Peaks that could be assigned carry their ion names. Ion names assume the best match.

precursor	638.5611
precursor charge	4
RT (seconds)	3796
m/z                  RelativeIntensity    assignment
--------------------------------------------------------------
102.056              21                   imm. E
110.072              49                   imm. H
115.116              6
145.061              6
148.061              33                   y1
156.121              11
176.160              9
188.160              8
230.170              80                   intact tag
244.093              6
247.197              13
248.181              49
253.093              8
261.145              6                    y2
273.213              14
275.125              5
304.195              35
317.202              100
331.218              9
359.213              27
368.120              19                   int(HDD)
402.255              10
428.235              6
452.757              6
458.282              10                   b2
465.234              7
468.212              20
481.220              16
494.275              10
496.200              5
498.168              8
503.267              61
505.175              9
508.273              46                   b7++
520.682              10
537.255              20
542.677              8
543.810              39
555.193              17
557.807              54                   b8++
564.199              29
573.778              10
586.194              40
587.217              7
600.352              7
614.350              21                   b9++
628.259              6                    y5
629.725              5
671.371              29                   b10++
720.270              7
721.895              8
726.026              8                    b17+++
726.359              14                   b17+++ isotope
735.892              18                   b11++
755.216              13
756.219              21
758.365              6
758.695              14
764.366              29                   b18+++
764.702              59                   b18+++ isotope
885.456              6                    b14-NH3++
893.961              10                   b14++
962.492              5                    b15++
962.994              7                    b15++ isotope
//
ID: [+229.1629]-VETRDGQVINETSQHHDDLE
Match probability: 0.99
Competing matches: n/a
Modified residues: a TMT 6/10/11-plex tag on the N-terminus
Calculated monoisotopic mass: 2550.2149 Da
Cleavages seen: 11 of 19
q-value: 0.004
Neutral mass: 2550.215 Da
Specificity: one end was not made by the enzyme
Order not shown by the fragments: V1-E2, T3-Q7, T12-Q14, H16-D17

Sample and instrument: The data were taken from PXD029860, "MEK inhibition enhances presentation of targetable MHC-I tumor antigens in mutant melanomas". Sample from Homo sapiens. Recorded for this sample: strain: SK-MEL-5; material: melanoma cells. Digestion of the proteins employed trypsin. Mass spectrometer Orbitrap Exploris 480, fragmentation HCD.